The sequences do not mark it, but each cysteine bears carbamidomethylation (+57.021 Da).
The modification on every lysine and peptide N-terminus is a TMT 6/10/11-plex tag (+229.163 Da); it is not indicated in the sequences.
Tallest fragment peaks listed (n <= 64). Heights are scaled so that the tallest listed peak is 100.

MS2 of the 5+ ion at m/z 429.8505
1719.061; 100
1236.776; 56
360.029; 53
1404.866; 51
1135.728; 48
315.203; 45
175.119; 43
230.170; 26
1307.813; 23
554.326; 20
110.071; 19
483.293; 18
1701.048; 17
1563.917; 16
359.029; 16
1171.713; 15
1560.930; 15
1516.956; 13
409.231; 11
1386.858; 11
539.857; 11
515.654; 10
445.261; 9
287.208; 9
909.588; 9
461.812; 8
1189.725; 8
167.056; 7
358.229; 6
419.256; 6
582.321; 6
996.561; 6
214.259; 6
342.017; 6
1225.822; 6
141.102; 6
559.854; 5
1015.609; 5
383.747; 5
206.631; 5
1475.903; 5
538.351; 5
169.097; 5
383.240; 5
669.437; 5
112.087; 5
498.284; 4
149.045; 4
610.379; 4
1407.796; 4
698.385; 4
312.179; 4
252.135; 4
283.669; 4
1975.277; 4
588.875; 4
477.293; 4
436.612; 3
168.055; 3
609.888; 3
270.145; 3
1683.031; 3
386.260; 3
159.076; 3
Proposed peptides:
1. QSHPKNPNDKHR [high, 99%]
Calculated mass: 2144.2172 Da; Precursor mass error: -0.5 ppm; Matched intensity: 19%; Bonds covered: 7 of 11; Measured neutral mass: 2144.216 Da
Identified fragments:
175.119 y1
312.179 y2
669.437 y3
498.284 y6++
1563.917 y9
358.229 b1
445.261 b2
582.321 b3
554.326 a3
110.071 immonium H
112.087 immonium R-NH3
230.170 cleaved tag

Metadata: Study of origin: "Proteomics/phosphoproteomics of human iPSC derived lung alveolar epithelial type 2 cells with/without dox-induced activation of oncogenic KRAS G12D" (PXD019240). The origin of the sample is Homo sapiens. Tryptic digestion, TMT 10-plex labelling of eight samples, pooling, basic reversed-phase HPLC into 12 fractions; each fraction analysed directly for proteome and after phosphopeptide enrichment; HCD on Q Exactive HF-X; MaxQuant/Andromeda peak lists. The sample: strain: iPSC line with NKX2-1 GFP and SFTPC tdTomato reporters; material: iPSC-derived alveolar epithelial type 2 cells; genotype: doxycycline-inducible KRAS G12D in AAVS1; extract: phosphopeptide enrichment; tmt mix: doxycycline vs vehicle. The peptides come from proteins digested with trypsin. MS used: Q Exactive HF-X. Fragments with a clear isotope pattern were recalculated as singly charged ions.